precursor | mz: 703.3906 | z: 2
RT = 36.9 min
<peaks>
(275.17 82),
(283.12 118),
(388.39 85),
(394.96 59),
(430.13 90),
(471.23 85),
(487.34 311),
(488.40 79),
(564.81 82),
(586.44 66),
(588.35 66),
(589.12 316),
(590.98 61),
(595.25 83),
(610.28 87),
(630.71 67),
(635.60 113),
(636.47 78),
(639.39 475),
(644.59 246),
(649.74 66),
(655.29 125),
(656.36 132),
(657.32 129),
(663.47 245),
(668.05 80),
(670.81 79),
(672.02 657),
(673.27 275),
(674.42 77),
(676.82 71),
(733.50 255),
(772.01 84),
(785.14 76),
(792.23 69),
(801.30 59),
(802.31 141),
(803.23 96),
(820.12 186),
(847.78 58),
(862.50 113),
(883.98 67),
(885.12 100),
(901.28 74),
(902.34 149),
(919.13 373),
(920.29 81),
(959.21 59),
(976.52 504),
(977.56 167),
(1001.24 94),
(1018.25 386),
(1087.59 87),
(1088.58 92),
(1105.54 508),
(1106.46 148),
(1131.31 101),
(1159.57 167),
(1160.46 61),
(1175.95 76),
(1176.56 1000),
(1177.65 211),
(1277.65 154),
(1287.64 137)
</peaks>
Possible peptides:
#1 (cam)-ATAENEFVVLKK, 85%
Elemental formula: C63H104N16O20
Theoretical neutral mass: 1404.7613 Da
Mass error: +3.8 ppm
Cleavages seen: 10 of 11
Source protein: Keratin, type II cuticular Hb5 (Krt85, Q9Z2T6)
Residues: 219-230
Species: Mus musculus
Precursor neutral mass: 1404.767 Da
Order taken from the database: none
Annotated peaks:
<peaks>
(275.17 82) = y2,
(283.12 118) = b3-H2O,
(388.39 85) = y3,
(394.96 59) = n/a,
(430.13 90) = b4,
(471.23 85) = n/a,
(487.34 311) = y4,
(488.40 79) = y4 isotope,
(564.81 82) = n/a,
(586.44 66) = y5,
(588.35 66) = n/a,
(589.12 316) = y10++,
(590.98 61) = n/a,
(595.25 83) = n/a,
(610.28 87) = n/a,
(630.71 67) = n/a,
(635.60 113) = n/a,
(636.47 78) = n/a,
(639.39 475) = y11++,
(644.59 246) = n/a,
(649.74 66) = n/a,
(655.29 125) = b6-H2O,
(656.36 132) = n/a,
(657.32 129) = n/a,
(663.47 245) = n/a,
(668.05 80) = n/a,
(670.81 79) = n/a,
(672.02 657) = n/a,
(673.27 275) = n/a,
(674.42 77) = n/a,
(676.82 71) = n/a,
(733.50 255) = y6,
(772.01 84) = n/a,
(785.14 76) = n/a,
(792.23 69) = a7,
(801.30 59) = n/a,
(802.31 141) = b7-H2O,
(803.23 96) = n/a,
(820.12 186) = b7,
(847.78 58) = n/a,
(862.50 113) = y7,
(883.98 67) = n/a,
(885.12 100) = n/a,
(901.28 74) = b8-H2O,
(902.34 149) = b8-NH3,
(919.13 373) = b8,
(920.29 81) = b8 isotope,
(959.21 59) = n/a,
(976.52 504) = y8,
(977.56 167) = y8 isotope,
(1001.24 94) = n/a,
(1018.25 386) = b9,
(1087.59 87) = y9-H2O,
(1088.58 92) = y9-NH3,
(1105.54 508) = y9,
(1106.46 148) = y9 isotope,
(1131.31 101) = b10,
(1159.57 167) = y10-NH3,
(1160.46 61) = y10-NH3 isotope,
(1175.95 76) = n/a,
(1176.56 1000) = y10,
(1177.65 211) = y10 isotope,
(1277.65 154) = y11,
(1287.64 137) = n/a
</peaks>

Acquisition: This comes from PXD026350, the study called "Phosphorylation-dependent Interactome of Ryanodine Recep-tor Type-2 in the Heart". Sample: Mus musculus. Experimental condition: material: heart ventricle lysate. The sample was digested using trypsin. These are CID spectra acquired on LTQ Orbitrap Discovery. Fragments were measured at unit resolution, so match them within 0.5 m/z.